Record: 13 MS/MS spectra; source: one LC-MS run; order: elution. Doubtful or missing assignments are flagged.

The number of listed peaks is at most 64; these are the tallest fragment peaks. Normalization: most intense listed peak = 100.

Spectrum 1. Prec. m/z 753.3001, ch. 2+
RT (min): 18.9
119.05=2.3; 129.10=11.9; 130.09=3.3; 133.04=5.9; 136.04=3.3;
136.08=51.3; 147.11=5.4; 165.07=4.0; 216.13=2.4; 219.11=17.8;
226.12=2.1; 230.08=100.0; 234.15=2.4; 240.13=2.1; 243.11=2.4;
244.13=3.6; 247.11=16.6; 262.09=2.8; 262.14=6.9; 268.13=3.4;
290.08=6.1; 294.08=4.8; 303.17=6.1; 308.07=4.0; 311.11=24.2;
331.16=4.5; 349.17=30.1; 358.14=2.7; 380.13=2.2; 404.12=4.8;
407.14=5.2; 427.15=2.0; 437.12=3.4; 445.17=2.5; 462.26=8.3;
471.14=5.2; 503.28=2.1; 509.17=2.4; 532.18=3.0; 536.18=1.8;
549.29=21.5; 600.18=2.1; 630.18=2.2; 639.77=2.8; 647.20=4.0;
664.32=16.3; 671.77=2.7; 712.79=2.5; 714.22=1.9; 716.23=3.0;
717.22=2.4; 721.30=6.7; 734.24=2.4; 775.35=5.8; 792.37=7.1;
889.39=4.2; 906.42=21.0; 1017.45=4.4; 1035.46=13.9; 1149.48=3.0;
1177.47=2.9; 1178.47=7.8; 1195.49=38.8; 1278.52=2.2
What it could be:
- YM[+15.9949]C[+57.0215]ENQDSISS[+27.9949]K [60%]
- YM[+15.9949]C[+57.0215]ENQDSIS[+27.9949]SK [25%]
Neutral mass: 1504.586 Da
Fragment matches under the best match: [(129.10, "y1-H2O"), (130.09, "y1-NH3"), (133.04, "Imm-C(cam)"), (136.08, "Imm-Y"), (147.11, "y1"), (243.11, "internal NQ"), (244.13, "y2-H2O"), (247.11, "b2-CH4SO"), (262.09, "internal C[+57.0215]E-CO"), (262.14, "y2"), (290.08, "internal C[+57.0215]E"), (308.07, "internal M[+15.9949]C[+57.0215]"), (311.11, "b2"), (331.16, "y3-H2O"), (349.17, "y3"), (358.14, "internal NQD"), (404.12, "internal C[+57.0215]EN"), (407.14, "b3-CH4SO"), (437.12, "internal M[+15.9949]C[+57.0215]E"), (445.17, "internal NQDS"), (462.26, "y4"), (471.14, "b3"), (532.18, "internal C[+57.0215]ENQ"), (536.18, "b4-CH4SO"), (549.29, "y5"), (600.18, "b4"), (639.77, "y11-CH4SO^2+"), (664.32, "y6"), (671.77, "y11^2+"), (714.22, "b5"), (721.30, "precursor-CH4SO^2+"), (775.35, "y7-NH3"), (792.37, "y7"), (889.39, "y8-NH3"), (906.42, "y8"), (1017.45, "y9-H2O"), (1035.46, "y9"), (1177.47, "y10-H2O"), (1178.47, "y10-NH3"), (1195.49, "y10"), (1278.52, "y11-CH4SO")]

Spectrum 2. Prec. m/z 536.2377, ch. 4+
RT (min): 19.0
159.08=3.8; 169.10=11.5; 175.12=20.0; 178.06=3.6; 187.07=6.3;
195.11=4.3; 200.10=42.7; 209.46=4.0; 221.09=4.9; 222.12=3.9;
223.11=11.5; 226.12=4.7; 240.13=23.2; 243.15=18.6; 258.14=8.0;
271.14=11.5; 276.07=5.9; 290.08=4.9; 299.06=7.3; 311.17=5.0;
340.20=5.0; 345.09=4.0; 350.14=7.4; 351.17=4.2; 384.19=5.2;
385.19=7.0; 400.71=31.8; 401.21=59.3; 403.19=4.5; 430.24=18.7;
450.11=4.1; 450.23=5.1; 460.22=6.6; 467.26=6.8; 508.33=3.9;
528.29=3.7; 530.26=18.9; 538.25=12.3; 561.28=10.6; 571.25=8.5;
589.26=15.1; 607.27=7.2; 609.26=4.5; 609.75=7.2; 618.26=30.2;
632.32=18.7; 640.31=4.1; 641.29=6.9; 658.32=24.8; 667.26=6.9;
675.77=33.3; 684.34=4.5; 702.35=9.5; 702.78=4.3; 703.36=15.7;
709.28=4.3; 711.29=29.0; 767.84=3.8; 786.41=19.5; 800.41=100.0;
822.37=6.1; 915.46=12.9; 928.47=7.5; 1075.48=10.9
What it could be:
- EKYGELADC[+57.0215]C[+57.0215]EKQEPER picked at isotope +1 [99%]
Chemical formula: C87H137N25O34S2; Theoretical neutral mass: 2139.9201 Da; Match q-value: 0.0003; Neutral mass: 2140.922 Da (M+1 peak)
Fragment matches: [(159.08, "internal GE-CO"), (175.12, "y1"), (187.07, "internal GE"), (221.09, "internal YG"), (240.13, "b2-H2O"), (258.14, "b2"), (276.07, "internal DC[+57.0215]"), (290.08, "internal C[+57.0215]E"), (350.14, "internal YGE"), (384.19, "y3-NH3"), (401.21, "y3"), (403.19, "b3-H2O"), (450.11, "internal C[+57.0215]C[+57.0215]E"), (460.22, "b4-H2O"), (530.26, "y4"), (538.25, "y8^2+"), (589.26, "b5-H2O"), (607.27, "b5"), (609.26, "y9-H2O^2+"), (609.75, "y9-NH3^2+"), (618.26, "y9^2+"), (640.31, "y5-H2O"), (641.29, "y5-NH3"), (658.32, "y5"), (667.26, "y10-NH3^2+"), (675.77, "y10^2+"), (702.35, "b6-H2O"), (702.78, "y11-NH3^2+"), (703.36, "b6-H2O 13C"), (711.29, "y11^2+"), (767.84, "y12^2+"), (786.41, "y6"), (915.46, "y7"), (1075.48, "y8")]

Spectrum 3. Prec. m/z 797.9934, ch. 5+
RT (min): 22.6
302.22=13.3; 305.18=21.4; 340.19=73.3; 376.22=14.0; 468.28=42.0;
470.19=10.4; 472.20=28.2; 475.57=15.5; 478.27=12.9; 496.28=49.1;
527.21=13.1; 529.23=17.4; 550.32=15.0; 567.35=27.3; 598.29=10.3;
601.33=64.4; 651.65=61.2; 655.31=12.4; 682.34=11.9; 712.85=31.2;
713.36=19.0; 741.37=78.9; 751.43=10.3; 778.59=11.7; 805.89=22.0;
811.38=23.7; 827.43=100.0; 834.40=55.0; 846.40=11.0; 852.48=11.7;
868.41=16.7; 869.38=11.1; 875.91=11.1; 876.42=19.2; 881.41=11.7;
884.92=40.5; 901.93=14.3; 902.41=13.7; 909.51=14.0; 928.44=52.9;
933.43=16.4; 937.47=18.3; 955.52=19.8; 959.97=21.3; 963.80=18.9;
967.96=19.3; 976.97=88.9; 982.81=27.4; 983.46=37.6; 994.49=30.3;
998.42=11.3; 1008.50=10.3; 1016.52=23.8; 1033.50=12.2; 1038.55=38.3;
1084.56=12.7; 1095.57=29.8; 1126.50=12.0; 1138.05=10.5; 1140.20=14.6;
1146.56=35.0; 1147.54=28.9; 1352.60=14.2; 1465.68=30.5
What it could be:
- VKPELPSTGEGPNEEKPELPSTGEGPNEEKPEPQATGK picked at isotope +2 [98%]
Chemical formula: C170H271N45O65; Theoretical neutral mass: 3982.9284 Da; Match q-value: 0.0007; Neutral mass: 3984.931 Da (M+2 peak)
Fragment matches: [(305.18, "y3"), (340.19, "internal PEL"), (376.22, "y4"), (468.28, "internal KPEL"), (470.19, "internal PNEE"), (472.20, "internal PSTGE"), (475.57, "y13^3+"), (478.27, "y9^2+"), (529.23, "internal PSTGEG"), (550.32, "b5-NH3"), (567.35, "b5"), (601.33, "y6"), (651.65, "y19^3+"), (712.85, "y13^2+"), (741.37, "y14^2+"), (751.43, "b7"), (805.89, "y15^2+"), (827.43, "y8"), (834.40, "y16^2+"), (852.48, "b8"), (875.91, "y17-H2O^2+"), (876.42, "y17-NH3^2+"), (884.92, "y17^2+"), (909.51, "b9"), (928.44, "y18^2+"), (955.52, "y9"), (959.97, "b18^2+"), (963.80, "y27^3+"), (967.96, "y19-H2O^2+"), (976.97, "y19^2+"), (982.81, "y28^3+"), (1016.52, "b19^2+"), (1033.50, "y20^2+"), (1038.55, "b10"), (1084.56, "y10"), (1095.57, "b11"), (1138.05, "y22-NH3^2+"), (1146.56, "y22^2+")]

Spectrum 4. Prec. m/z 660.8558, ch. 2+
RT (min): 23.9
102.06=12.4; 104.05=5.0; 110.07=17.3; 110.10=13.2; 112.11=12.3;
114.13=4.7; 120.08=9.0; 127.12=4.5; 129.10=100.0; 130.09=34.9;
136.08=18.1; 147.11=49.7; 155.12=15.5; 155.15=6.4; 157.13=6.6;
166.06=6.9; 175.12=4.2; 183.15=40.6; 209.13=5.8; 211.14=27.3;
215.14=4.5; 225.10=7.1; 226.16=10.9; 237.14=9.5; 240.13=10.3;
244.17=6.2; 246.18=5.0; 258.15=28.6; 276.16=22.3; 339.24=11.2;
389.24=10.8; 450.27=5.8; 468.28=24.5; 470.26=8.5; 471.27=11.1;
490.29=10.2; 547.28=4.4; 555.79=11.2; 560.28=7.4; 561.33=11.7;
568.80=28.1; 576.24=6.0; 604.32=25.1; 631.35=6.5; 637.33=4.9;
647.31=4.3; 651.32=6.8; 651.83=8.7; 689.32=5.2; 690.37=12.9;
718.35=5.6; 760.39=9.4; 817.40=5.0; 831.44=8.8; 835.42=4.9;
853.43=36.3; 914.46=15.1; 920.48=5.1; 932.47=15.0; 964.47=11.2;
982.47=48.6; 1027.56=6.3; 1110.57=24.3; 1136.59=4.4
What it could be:
- [+26.0157]-LAKEYEATLEK [75%]
Neutral mass: 1319.697 Da
Fragment matches: [(102.06, "Imm-E"), (112.11, "a1"), (129.10, "y1-H2O"), (130.09, "y1-NH3"), (136.08, "Imm-Y"), (147.11, "y1"), (183.15, "a2"), (211.14, "b2"), (215.14, "internal TL"), (258.15, "y2-H2O"), (276.16, "y2"), (339.24, "b3"), (389.24, "y3"), (450.27, "b4-H2O"), (468.28, "b4"), (490.29, "y4"), (547.28, "y9-NH3^2+"), (555.79, "y9^2+"), (561.33, "y5"), (631.35, "b5"), (690.37, "y6"), (760.39, "b6"), (835.42, "y7-H2O"), (853.43, "y7"), (914.46, "b8-H2O"), (932.47, "b8"), (964.47, "y8-H2O"), (982.47, "y8"), (1027.56, "b9-H2O"), (1110.57, "y9")]

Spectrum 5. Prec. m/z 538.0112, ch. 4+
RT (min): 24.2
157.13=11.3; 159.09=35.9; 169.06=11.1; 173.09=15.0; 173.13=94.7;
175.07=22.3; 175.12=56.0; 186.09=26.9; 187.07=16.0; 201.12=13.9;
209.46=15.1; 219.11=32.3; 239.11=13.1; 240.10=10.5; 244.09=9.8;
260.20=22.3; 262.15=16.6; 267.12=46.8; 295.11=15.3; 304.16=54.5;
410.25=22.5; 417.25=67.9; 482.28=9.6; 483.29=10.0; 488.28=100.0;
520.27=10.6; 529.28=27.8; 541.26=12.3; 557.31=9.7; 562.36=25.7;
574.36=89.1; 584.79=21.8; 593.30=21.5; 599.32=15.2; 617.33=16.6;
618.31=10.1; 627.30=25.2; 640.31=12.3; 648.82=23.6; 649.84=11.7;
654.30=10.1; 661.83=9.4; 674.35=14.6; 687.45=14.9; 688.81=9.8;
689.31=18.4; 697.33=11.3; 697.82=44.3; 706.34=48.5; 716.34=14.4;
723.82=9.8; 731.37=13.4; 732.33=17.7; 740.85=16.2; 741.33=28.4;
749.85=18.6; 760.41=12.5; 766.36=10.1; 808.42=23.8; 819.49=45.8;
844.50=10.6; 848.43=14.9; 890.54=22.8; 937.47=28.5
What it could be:
- ATWDKIGSHAGEYGGEALER picked at isotope +2 [90%]
Chemical formula: C93H139N27O32; Theoretical neutral mass: 2146.0079 Da; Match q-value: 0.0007; Neutral mass: 2148.016 Da (M+2 peak)
Fragment matches: [(159.09, "Imm-W"), (173.09, "b2"), (175.12, "y1"), (244.09, "internal GGE"), (304.16, "y2"), (417.25, "y3"), (488.28, "y4"), (599.32, "y5-H2O"), (617.33, "y5"), (627.30, "b12^2+"), (674.35, "y6"), (716.34, "precursor^3+"), (731.37, "y7")]

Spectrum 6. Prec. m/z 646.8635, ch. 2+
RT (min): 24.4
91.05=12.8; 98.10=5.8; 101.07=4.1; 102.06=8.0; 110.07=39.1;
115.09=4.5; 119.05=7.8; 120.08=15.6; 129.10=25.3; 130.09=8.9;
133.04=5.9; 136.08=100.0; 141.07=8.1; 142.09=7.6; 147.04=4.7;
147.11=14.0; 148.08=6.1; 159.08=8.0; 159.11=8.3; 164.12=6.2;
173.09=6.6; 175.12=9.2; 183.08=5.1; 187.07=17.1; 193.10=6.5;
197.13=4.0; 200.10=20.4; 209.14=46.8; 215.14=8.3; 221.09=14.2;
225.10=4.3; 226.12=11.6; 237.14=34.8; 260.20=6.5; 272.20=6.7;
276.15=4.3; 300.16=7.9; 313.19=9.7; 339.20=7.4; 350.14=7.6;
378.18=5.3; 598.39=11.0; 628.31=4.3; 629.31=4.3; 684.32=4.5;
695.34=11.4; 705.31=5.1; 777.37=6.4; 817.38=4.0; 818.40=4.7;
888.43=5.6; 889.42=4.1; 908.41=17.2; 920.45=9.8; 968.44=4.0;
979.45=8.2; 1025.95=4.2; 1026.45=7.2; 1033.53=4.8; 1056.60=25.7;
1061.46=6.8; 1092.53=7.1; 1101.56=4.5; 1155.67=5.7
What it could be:
- HVTLS[+27.9949]EPQIIK [55%]
- HVT[+27.9949]LSEPQIIK [30%]
Neutral mass: 1291.712 Da
Fragment matches under the best match: [(101.07, "Imm-Q"), (102.06, "Imm-E"), (110.07, "Imm-H"), (129.10, "y1-H2O"), (130.09, "y1-NH3"), (147.11, "y1"), (209.14, "a2"), (237.14, "b2"), (260.20, "y2"), (339.20, "internal PQI"), (598.39, "y5"), (695.34, "b6"), (920.45, "b8"), (1033.53, "b9"), (1056.60, "y9"), (1155.67, "y10")]

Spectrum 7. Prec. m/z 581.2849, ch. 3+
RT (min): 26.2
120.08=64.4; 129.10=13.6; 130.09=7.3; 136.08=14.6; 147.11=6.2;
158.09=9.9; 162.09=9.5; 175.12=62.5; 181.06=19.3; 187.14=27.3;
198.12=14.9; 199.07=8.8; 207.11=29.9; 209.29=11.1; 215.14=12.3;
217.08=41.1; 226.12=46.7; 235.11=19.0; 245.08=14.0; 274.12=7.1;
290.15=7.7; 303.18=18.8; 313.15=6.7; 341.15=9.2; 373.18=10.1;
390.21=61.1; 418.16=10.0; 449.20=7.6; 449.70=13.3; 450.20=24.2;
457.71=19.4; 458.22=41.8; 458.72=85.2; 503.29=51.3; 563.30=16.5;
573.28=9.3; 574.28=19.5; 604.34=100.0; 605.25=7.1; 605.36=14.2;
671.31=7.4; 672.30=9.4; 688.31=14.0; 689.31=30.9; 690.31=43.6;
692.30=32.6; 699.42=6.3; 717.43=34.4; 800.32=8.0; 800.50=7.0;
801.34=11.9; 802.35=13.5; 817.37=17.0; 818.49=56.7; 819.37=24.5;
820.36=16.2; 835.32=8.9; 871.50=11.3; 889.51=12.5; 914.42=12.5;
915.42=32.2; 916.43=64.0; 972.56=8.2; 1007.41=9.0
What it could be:
- FSGSN[+0.9840]SGNTATLTISGAR [50%]
- FSGSNSGN[+0.9840]TATLTISGAR [35%]
Neutral mass: 1740.833 Da
Fragment matches under the best match: [(120.08, "Imm-F"), (158.09, "y1-NH3"), (175.12, "y1"), (207.11, "a2"), (235.11, "b2"), (274.12, "b3-H2O"), (303.18, "y3"), (373.18, "y4-NH3"), (390.21, "y4"), (503.29, "y5"), (604.34, "y6"), (699.42, "y7-H2O"), (717.43, "y7"), (835.32, "b9-H2O"), (871.50, "y9-H2O"), (889.51, "y9"), (1007.41, "b11-H2O")]

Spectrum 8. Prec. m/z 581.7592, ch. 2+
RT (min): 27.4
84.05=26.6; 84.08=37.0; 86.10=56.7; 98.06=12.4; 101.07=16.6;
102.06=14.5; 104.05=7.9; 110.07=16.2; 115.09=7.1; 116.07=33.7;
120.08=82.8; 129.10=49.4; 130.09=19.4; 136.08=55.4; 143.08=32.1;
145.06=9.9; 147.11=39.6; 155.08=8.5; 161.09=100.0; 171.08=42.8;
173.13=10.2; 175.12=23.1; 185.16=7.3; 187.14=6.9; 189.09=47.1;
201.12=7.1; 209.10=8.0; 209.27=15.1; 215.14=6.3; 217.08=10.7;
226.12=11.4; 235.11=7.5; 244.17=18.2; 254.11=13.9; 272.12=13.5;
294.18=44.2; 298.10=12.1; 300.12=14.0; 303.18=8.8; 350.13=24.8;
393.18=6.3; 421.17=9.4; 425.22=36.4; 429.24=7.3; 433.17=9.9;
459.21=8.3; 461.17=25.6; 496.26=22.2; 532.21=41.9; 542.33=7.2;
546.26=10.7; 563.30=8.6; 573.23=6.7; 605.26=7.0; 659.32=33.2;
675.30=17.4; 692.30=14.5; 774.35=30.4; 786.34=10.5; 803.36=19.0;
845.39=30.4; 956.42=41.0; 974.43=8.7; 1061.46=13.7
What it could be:
- TST[+27.9949]ADYAMFK [90%]
Chemical formula: C51H75N11O18S; Theoretical neutral mass: 1161.5012 Da; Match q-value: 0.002; Neutral mass: 1161.504 Da
Fragment matches: [(84.08, "Imm-K-NH3"), (104.05, "Imm-M"), (120.08, "Imm-F"), (129.10, "y1-H2O"), (130.09, "y1-NH3"), (136.08, "Imm-Y"), (147.11, "y1"), (161.09, "a2"), (171.08, "b2-H2O"), (189.09, "b2"), (217.08, "internal ST[+27.9949]"), (235.11, "internal YA"), (294.18, "y2"), (300.12, "b3-H2O"), (350.13, "internal ADY"), (421.17, "internal ADYA"), (425.22, "y3"), (496.26, "y4"), (659.32, "y5"), (774.35, "y6"), (845.39, "y7"), (956.42, "y8-H2O"), (974.43, "y8"), (1061.46, "y9")]

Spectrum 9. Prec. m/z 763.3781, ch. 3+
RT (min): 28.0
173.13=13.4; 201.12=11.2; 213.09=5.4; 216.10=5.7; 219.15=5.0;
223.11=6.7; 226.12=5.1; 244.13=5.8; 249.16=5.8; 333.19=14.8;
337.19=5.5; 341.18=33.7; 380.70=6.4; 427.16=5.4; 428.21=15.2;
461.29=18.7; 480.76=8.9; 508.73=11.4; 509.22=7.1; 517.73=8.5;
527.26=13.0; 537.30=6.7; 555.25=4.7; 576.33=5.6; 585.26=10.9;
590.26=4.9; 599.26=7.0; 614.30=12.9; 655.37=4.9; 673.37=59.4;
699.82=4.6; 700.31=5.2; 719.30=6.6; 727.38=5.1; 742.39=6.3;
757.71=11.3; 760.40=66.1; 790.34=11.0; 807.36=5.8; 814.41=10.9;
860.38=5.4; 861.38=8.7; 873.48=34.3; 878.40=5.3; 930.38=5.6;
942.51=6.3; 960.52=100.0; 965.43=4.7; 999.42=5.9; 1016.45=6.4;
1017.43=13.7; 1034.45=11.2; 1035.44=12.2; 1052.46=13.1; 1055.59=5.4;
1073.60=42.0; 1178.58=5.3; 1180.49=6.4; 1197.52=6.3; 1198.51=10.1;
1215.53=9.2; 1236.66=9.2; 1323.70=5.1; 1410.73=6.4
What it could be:
- QSNN[+0.9840]KYAASSYLSLSPDKWK [55%]
- QSN[+0.9840]NKYAASSYLSLSPDKWK [40%]
Neutral mass: 2287.112 Da
Fragment matches under the best match: [(173.13, "internal LS-CO"), (201.12, "internal LS"), (213.09, "internal PD"), (216.10, "b2"), (244.13, "internal N[+0.9840]K"), (333.19, "y2"), (337.19, "y5^2+"), (341.18, "internal PDK"), (380.70, "y6^2+"), (427.16, "b4-H2O"), (428.21, "internal SPDK"), (461.29, "y3"), (480.76, "y8^2+"), (517.73, "b10-H2O^2+"), (527.26, "internal PDKW"), (537.30, "y9^2+"), (599.26, "b11-H2O^2+"), (673.37, "y5"), (719.30, "b6-NH3"), (742.39, "y6-H2O"), (757.71, "precursor-NH3^3+"), (760.40, "y6"), (790.34, "b7-NH3"), (807.36, "b7"), (860.38, "b8-H2O"), (861.38, "b8-NH3"), (873.48, "y7"), (878.40, "b8"), (942.51, "y8-H2O"), (960.52, "y8"), (965.43, "b9"), (1034.45, "b10-H2O"), (1035.44, "b10-NH3"), (1052.46, "b10"), (1055.59, "y9-H2O"), (1073.60, "y9"), (1197.52, "b11-H2O"), (1198.51, "b11-NH3"), (1215.53, "b11"), (1236.66, "y10"), (1323.70, "y11"), (1410.73, "y12")]

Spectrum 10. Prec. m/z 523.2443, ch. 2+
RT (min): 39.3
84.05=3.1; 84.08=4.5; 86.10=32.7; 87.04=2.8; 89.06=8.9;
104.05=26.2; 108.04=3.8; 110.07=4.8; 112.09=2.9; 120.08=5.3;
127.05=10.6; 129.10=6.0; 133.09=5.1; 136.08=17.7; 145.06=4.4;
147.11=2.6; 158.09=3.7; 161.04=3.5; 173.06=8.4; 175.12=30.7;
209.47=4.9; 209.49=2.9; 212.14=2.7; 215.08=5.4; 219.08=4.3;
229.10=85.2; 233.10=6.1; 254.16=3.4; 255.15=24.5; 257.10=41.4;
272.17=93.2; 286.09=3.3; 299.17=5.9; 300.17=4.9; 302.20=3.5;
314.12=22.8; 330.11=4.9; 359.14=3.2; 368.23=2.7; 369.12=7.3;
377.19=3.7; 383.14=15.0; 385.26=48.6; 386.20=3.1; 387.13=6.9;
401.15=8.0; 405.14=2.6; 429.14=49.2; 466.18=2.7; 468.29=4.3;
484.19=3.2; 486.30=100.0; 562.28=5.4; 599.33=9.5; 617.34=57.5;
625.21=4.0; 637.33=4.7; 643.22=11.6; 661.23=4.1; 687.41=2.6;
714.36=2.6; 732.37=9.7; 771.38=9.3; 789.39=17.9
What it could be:
- C[+39.9949]LGDMTLPR [75%]
Neutral mass: 1044.474 Da
Fragment matches: [(86.10, "Imm-L/I"), (104.05, "Imm-M"), (112.09, "Imm-R-NH3"), (145.06, "internal GD-CO"), (158.09, "y1-NH3"), (173.06, "internal GD"), (175.12, "y1"), (215.08, "internal MT-H2O"), (229.10, "a2"), (233.10, "internal MT"), (254.16, "y2-H2O"), (255.15, "y2-NH3"), (257.10, "b2"), (272.17, "y2"), (300.17, "y5-H2O^2+"), (314.12, "b3"), (368.23, "y3-NH3"), (385.26, "y3"), (386.20, "y7-H2O^2+"), (401.15, "a4"), (405.14, "internal GDMT"), (429.14, "b4"), (468.29, "y4-H2O"), (486.30, "y4"), (599.33, "y5-H2O"), (617.34, "y5"), (643.22, "b6-H2O"), (661.23, "b6"), (714.36, "y6-H2O"), (732.37, "y6"), (771.38, "y7-H2O"), (789.39, "y7")]

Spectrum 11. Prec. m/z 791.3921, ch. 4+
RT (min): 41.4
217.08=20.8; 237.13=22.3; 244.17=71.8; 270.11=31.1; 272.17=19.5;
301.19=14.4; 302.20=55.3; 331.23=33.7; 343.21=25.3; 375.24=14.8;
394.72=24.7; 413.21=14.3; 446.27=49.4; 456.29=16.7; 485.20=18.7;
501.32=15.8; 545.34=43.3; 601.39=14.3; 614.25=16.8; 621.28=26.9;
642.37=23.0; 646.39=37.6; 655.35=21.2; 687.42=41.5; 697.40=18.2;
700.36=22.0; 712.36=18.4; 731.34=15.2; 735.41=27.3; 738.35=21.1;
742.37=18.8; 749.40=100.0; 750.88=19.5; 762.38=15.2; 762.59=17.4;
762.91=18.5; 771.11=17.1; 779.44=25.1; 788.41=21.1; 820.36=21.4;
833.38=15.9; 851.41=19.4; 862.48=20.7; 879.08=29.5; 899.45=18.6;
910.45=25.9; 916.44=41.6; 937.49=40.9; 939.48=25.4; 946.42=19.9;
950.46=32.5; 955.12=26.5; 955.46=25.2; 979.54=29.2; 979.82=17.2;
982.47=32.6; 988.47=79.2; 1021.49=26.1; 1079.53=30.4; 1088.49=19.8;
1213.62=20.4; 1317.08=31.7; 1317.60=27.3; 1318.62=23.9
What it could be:
- QKTGLDSPSGIDFSDITAN[+0.9840]SFTVHWIAPR picked at isotope +1 [90%]
Chemical formula: C141H213N37O46; Theoretical neutral mass: 3160.5465 Da; Neutral mass: 3161.539 Da (M+1 peak)
Fragment matches: [(272.17, "y2"), (343.21, "y3"), (456.29, "y4"), (642.37, "y5"), (700.36, "y12^2+"), (712.36, "b7-H2O"), (742.37, "y13-NH3^2+"), (750.88, "y13^2+"), (779.44, "y6"), (899.45, "y16-H2O^2+"), (916.44, "y25^3+"), (979.54, "y8"), (1317.60, "y24^2+")]

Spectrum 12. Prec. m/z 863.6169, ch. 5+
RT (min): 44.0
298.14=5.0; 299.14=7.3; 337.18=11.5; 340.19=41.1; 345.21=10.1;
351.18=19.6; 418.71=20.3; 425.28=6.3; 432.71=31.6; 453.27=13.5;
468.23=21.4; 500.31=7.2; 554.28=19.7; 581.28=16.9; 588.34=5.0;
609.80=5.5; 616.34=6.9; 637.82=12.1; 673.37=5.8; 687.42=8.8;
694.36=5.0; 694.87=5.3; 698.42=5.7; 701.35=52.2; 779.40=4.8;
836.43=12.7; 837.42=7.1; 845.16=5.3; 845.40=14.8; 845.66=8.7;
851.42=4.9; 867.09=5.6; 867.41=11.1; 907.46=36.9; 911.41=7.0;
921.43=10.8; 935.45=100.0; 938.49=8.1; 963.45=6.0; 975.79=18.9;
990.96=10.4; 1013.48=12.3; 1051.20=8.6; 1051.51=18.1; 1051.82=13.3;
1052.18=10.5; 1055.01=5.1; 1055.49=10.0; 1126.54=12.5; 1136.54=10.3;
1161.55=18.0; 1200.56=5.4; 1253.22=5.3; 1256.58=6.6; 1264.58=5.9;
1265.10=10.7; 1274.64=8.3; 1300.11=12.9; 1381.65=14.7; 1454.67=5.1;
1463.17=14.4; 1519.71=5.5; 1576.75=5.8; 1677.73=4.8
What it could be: none found
Neutral mass: 4313.048 Da

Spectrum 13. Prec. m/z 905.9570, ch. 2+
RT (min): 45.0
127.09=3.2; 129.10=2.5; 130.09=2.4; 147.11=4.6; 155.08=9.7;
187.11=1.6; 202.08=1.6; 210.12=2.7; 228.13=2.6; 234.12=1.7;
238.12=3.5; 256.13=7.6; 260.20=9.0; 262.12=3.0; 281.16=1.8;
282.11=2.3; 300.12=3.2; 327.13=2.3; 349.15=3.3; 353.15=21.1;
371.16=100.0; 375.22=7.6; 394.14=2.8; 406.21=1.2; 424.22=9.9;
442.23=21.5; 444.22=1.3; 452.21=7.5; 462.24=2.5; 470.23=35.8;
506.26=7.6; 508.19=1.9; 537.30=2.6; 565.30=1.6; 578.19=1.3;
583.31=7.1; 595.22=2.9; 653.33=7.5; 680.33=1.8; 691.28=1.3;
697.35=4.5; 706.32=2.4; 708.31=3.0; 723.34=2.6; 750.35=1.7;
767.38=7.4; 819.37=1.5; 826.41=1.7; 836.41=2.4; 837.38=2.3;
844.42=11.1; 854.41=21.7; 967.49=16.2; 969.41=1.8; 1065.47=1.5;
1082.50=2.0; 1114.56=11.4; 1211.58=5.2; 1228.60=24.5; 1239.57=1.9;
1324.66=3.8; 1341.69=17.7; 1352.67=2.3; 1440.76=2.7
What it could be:
- [+26.0157]-AGTDVINFLSNFMDLK [85%]
Theoretical neutral mass: 1809.8971 Da; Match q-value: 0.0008; Neutral mass: 1809.899 Da
Fragment matches: [(127.09, "a2"), (129.10, "y1-H2O"), (130.09, "y1-NH3"), (147.11, "y1"), (155.08, "b2"), (202.08, "internal SN"), (228.13, "a3"), (234.12, "internal NF-CO"), (238.12, "b3-H2O"), (256.13, "b3"), (260.20, "y2"), (262.12, "internal NF"), (349.15, "internal SNF"), (353.15, "b4-H2O"), (371.16, "b4"), (394.14, "internal FMD"), (442.23, "a5"), (452.21, "b5-H2O"), (462.24, "internal NFLS"), (470.23, "b5"), (506.26, "y4"), (508.19, "internal NFMD"), (565.30, "b6-H2O"), (583.31, "b6"), (653.33, "y5"), (680.33, "b7-NH3"), (697.35, "b7"), (750.35, "y6-NH3"), (767.38, "y6"), (826.41, "b8-H2O"), (837.38, "y7-NH3"), (844.42, "b8"), (854.41, "y7"), (967.49, "y8"), (1114.56, "y9"), (1211.58, "y10-NH3"), (1228.60, "y10"), (1324.66, "y11-NH3"), (1341.69, "y11"), (1440.76, "y12")]

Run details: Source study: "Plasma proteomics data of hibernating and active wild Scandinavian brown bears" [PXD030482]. The sample analysed here came from Ursus arctos arctos. Plasma proteomics of wild subadult Scandinavian brown bears sampled during hibernation (winter) and in the active state (summer). Paired winter and summer samples from the same bears allow identification of proteins linked to hibernation physiology. Sample conditions: material: blood plasma (EDTA); extract: 50K MWCO filter permeate. For digestion, trypsin was used. Peptides were fragmented with HCD and the spectra were recorded on Q Exactive HF.